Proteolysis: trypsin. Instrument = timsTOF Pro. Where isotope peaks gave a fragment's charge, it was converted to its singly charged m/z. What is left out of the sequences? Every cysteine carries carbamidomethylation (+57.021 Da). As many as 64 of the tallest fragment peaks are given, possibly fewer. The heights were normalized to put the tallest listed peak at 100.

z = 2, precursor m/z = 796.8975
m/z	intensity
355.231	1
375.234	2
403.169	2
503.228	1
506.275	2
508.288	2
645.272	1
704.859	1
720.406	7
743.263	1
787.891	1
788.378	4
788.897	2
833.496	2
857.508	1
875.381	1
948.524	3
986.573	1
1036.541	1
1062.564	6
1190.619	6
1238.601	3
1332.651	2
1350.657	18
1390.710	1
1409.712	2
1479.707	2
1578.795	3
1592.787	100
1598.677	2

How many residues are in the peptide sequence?
13 residues.

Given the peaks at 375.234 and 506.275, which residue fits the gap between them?
For a gap of 131.041, the match is methionine (M), with residue mass 131.040.

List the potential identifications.
LECGANDIK[hydroxyisobutyryl]MSLR
Confidence: very likely, 90%

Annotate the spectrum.
375.234	y3
403.169	b3
506.275	y4
645.272	b6
720.406	y5
743.263	b7-NH3
787.891	precursor-H2O 2+
788.378	precursor-NH3 2+
833.496	y6
948.524	y7
1062.564	y8
1190.619	y10
1332.651	y11-H2O
1350.657	y11
1479.707	y12
1592.787	precursor

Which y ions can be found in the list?
y3, y4, y5, y6, y7, y8, y10, y11 and y12.